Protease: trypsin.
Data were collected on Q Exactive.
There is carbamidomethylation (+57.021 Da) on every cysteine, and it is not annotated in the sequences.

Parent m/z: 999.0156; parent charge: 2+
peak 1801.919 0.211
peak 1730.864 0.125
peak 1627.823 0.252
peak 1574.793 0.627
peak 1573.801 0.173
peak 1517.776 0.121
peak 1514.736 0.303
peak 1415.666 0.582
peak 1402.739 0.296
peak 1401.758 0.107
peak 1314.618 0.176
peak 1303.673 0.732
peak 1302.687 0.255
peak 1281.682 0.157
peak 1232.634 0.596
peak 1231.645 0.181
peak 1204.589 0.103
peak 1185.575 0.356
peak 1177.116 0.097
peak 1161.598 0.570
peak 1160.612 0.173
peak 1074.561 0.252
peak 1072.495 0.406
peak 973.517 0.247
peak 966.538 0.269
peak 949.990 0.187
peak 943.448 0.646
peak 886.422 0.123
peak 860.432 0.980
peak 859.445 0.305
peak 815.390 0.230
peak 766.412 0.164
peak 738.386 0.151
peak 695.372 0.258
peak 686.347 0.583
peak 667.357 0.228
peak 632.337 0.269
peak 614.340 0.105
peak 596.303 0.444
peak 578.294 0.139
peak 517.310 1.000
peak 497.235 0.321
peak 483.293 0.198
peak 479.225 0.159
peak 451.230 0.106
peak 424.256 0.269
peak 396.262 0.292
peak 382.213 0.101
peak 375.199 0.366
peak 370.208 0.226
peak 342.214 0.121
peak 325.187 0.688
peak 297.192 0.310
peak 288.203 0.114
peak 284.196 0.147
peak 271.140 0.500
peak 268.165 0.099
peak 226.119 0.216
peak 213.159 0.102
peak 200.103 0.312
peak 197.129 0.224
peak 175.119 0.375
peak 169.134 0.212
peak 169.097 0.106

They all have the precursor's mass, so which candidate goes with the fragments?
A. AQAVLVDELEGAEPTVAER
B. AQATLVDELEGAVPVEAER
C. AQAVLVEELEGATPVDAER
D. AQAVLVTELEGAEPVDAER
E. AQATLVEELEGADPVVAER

D, namely AQAVLVTELEGAEPVDAER. Tally of matched b and y ions: 9 for A, 4 for B, 10 for C, 16 for D and 5 for E.

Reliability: 0.99
Interpreted peaks:
| m/z | ion |
|---|---|
| 943.448 | y9 |
| 686.347 | y6 |
| 1415.666 | y13 |
| 271.140 | b3 |
| 1072.495 | y10 |
| 175.119 | y1 |
| 375.199 | y3 |
| 1185.575 | y11 |
| 200.103 | b2 |
| 1514.736 | y14 |
| 1627.823 | y15 |
| 815.390 | y7 |
| 370.208 | b4 |
| 483.293 | b5 |
| 1314.618 | y12 |
| 284.196 | int(AVL) |
| 886.422 | y8 |
| 342.214 | a4 |
Further peaks fit a co-eluting peptide: VPAGVGDVAASTLPMNGLTAR, 2+, precursor 999.03. Ions: b2 197.129, b3 268.165, b4 325.187, b5 424.256, y5 517.310, b7 596.303, b8 695.372, b9 766.412, y8 859.445, y11 1160.612, y12 1231.645, y13 1302.687, y14 1401.758, y16 1573.801